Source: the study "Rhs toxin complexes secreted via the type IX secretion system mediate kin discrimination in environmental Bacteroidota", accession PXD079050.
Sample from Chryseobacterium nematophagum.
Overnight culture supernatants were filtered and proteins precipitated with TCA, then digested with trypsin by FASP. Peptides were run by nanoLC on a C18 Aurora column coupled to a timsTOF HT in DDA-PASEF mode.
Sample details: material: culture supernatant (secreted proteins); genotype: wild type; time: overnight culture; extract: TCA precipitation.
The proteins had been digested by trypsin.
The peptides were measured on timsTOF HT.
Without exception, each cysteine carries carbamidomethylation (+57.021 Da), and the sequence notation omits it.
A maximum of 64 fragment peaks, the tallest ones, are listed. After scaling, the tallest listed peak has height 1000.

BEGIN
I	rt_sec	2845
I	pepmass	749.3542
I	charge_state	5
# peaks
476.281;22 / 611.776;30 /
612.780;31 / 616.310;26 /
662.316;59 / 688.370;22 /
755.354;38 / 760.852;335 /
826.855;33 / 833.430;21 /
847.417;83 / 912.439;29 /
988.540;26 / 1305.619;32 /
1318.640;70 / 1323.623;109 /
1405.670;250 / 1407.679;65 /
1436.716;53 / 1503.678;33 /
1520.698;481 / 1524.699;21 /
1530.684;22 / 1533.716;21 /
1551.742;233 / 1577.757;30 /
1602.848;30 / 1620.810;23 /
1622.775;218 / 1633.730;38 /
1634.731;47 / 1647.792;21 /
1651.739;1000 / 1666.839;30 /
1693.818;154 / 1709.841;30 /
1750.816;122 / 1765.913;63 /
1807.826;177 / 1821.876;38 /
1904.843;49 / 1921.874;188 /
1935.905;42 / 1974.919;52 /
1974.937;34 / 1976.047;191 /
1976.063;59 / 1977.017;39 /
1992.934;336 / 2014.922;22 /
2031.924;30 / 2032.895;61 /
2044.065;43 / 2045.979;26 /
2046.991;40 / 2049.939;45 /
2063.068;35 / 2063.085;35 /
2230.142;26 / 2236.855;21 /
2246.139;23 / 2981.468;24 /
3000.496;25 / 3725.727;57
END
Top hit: KDDLSKFECTVIDAAQNGVMDSSSRPNADDSTLR
Posterior probability: 0.90
Lower-ranked matches: n/a
Theoretical neutral mass: 3741.7210 Da
Bonds covered: 15 of 33
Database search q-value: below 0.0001
Precursor neutral mass: 3741.735 Da
Residues whose order the peaks leave open: K1-T10, S24-D30, S31-R34
Annotation: y4 476.281 | y11^2 616.310 | y12 1318.640 | y13 1405.670 | y14 1520.698 | y14^2 760.852 | y15 1651.739 | y16 1750.816 | y17 1807.826 | y18 1921.874 | y19 2049.939 | b10^2 612.780 | b11 1323.623 | b11^2 662.316 | b12 1436.716 | b13 1551.742 | b14 1622.775 | b15 1693.818 | b15^2 847.417 | b16 1821.876 | b17 1935.905 | b18 1992.934 | y14-17 1503.678 | y15-18 1633.730 | y15-17 1634.731 | y18-17 1904.843 | y19-18 2031.924 | y19-17 2032.895 | b11-18 1305.619 | b13-18 1533.716 | b18-18 1974.919